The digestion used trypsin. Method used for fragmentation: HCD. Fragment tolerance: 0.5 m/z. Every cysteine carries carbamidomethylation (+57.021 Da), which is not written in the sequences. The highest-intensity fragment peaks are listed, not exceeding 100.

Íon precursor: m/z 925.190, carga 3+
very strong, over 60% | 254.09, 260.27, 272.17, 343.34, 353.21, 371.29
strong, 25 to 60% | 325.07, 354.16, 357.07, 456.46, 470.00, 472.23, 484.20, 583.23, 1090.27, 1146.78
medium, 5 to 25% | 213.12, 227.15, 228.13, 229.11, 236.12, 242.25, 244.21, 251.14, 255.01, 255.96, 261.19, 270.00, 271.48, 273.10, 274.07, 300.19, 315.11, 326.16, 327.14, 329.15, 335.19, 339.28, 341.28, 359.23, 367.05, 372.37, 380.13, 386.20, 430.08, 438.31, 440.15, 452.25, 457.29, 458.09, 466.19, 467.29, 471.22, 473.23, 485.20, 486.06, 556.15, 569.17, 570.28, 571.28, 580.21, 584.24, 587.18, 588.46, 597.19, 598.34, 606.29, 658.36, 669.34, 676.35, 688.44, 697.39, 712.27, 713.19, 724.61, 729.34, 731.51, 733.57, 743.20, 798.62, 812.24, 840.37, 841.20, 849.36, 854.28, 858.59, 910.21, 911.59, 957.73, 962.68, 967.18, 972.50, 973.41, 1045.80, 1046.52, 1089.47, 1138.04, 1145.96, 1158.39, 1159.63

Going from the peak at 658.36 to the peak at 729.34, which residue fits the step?
The gap comes to 70.98. The residue that fits is alanine (A), residue mass 71.04.

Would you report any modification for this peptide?
No, nothing to report.

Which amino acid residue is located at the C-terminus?
Lysine, i.e. K.

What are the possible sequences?
PSSVILSGVLLLEHLGWNEAADLVIK
Confidence: fairly confident, 90%
Competing matches: SPSVILSGVLLLEHLGWNEAADLVIK (doubtful, 10%)
The peaks leave doubt about the order of one residue pair.

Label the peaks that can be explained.
ion	m/z
b4	371.29
b4-H2O	353.21
b3-H2O	254.09
b3	272.17
y2	260.27
b5	484.20
y4	472.23
b4 13C	372.37
y3	359.23
y13^2+	733.57
b5 13C	485.20
y8	858.59
y19^2+	1045.80
y21^2+	1145.96
y7	729.34
y9	972.50
y6	658.36